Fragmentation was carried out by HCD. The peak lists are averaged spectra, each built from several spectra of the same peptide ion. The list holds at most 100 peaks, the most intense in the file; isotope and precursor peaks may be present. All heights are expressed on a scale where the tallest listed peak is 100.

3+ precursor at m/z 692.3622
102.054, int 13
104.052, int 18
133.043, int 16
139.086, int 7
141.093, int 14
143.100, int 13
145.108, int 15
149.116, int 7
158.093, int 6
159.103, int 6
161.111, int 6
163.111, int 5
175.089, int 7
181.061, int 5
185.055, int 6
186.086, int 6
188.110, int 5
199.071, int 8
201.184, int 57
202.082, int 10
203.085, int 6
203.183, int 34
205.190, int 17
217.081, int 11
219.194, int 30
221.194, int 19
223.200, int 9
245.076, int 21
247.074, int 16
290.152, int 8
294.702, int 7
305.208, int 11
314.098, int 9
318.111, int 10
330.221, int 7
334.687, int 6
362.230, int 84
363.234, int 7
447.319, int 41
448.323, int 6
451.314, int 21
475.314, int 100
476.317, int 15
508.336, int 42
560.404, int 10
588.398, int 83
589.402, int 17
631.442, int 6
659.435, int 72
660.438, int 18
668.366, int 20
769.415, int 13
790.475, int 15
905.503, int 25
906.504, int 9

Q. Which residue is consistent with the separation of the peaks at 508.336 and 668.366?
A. Delta = 160.030; match: cysteine (C) with carbamidomethylation (residue mass 160.031).

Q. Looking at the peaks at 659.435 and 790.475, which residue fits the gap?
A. The gap is 131.040, which matches methionine (M), residue mass 131.040.

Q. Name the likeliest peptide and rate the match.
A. (itraq8)-GILAMDESNATC(cam)GK(itraq8)
Conf.: 99%

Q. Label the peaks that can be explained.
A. imm E (102.054); imm M (104.052); imm C(cam) (133.043); NA-CO internal (158.093); AM-CO internal (175.089); NA internal (186.086); ES-H2O internal (199.071); SN internal (202.082); AM internal (203.085); ES internal (217.081); DE internal (245.076); MD internal (247.074); whole tag (305.208); AMD internal (318.111); y3++ (334.687); b1 (362.230); b1 iso1 (363.234); a2 (447.319); a2 iso1 (448.323); y1 (451.314); b2 (475.314); b2 iso1 (476.317); y2 (508.336); a3 (560.404); b3 (588.398); b3 iso1 (589.402); a4 (631.442); b4 (659.435); b4 iso1 (660.438); y3 (668.366); y4 (769.415); b5 (790.475); b6 (905.503); b6 iso1 (906.504)

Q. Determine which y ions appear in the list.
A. y1, y2, y3 and y4.